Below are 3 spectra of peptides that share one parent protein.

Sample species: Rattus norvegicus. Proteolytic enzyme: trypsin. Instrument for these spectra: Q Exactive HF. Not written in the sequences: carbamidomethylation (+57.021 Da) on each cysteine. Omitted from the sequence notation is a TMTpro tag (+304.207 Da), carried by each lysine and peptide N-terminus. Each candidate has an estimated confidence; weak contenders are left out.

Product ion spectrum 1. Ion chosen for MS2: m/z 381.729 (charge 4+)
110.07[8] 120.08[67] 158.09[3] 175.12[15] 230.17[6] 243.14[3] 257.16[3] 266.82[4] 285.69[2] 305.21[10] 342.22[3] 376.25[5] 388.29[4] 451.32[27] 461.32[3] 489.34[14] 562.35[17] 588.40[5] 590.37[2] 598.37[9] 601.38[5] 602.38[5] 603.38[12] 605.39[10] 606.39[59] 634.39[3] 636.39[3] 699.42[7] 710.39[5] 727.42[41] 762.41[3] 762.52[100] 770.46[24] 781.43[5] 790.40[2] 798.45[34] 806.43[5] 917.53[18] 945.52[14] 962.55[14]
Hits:
  RHEAFQK [0.99]
Explained peaks:
ion	m/z
y1	451.32
b1	461.32
b2	598.37
b3	727.42
b3+++	243.14
b4	798.45
b4+++	266.82
b5	945.52
y2-NH3	562.35
b3-NH3	710.39
b4-NH3	781.43
a3	699.42
a4	770.46
a5	917.53
H immonium	110.07
F immonium	120.08
cleaved tag	305.21

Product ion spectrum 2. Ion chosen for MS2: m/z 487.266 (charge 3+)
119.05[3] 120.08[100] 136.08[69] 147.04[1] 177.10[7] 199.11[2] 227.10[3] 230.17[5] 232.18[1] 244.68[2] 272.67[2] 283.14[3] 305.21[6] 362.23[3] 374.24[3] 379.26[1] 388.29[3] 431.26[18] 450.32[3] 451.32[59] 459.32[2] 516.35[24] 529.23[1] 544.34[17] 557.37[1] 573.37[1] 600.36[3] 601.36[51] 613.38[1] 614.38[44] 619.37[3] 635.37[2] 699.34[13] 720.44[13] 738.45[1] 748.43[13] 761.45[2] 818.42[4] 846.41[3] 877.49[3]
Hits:
  GS(+79.97)LGFYK [0.99]
Explained peaks:
ion	m/z
y1	451.32
y2	614.38
y3	761.45
b1	362.23
b2	529.23
b4	699.34
b5	846.41
b2-H3PO4	431.26
b3-H3PO4	544.34
b4-H3PO4	601.36
b5-H3PO4	748.43
a5	818.42
F immonium	120.08
Y immonium	136.08
cleaved tag	305.21

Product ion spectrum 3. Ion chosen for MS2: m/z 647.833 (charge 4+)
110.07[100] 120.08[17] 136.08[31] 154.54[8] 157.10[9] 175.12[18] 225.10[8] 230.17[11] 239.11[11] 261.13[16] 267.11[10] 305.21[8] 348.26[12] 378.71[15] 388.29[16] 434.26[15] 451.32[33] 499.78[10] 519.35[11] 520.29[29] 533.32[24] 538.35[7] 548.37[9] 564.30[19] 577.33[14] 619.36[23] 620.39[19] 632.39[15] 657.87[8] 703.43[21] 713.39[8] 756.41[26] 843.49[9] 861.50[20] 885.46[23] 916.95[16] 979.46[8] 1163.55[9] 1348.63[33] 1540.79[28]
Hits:
  EVVAASHELGQDYEHVTMLR [0.99]
Explained peaks:
ion	m/z
y1	175.12
y4	520.29
y5	619.36
y6	756.41
y6++	378.71
y7	885.46
y9	1163.55
y11	1348.63
b1	434.26
b2	533.32
b3	632.39
b4	703.43
b6	861.50
b7++	499.78
b8++	564.30
b11++	713.39
b12	1540.79
b14++	916.95
b6-H2O	843.49
SH internal	225.10
HE-CO internal	239.11
HE internal	267.11
H immonium	110.07
Y immonium	136.08
cleaved tag	305.21

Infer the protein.
Spectrin beta chain, non-erythrocytic 2 (Sptbn2, Q9QWN8).